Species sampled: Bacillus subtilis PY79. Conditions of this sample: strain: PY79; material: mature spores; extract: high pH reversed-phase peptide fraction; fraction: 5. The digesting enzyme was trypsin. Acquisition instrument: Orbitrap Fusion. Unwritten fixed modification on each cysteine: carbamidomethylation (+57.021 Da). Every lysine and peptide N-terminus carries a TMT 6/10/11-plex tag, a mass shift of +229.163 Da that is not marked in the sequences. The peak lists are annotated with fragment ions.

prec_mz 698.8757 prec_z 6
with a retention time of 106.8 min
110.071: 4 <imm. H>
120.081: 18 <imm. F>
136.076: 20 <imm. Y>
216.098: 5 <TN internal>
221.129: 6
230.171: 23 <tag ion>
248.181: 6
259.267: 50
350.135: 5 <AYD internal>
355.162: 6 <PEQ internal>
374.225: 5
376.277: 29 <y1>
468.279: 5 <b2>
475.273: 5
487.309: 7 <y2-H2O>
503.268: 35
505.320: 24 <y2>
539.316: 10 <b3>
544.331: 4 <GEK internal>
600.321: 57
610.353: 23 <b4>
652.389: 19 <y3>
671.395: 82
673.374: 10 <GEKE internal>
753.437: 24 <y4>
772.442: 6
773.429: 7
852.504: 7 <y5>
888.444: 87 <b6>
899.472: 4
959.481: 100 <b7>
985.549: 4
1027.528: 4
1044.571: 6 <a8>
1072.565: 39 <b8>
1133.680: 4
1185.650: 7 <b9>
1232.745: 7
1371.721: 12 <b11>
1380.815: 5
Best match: HTAAYDALIADYLTNVVGEKEPEQFTVTFEK isolated at M+1 (possible); else HTAAYDALIADYLTDVVGEKEPEQFTVTFEK (possible)
More than one sequence is compatible with the scan.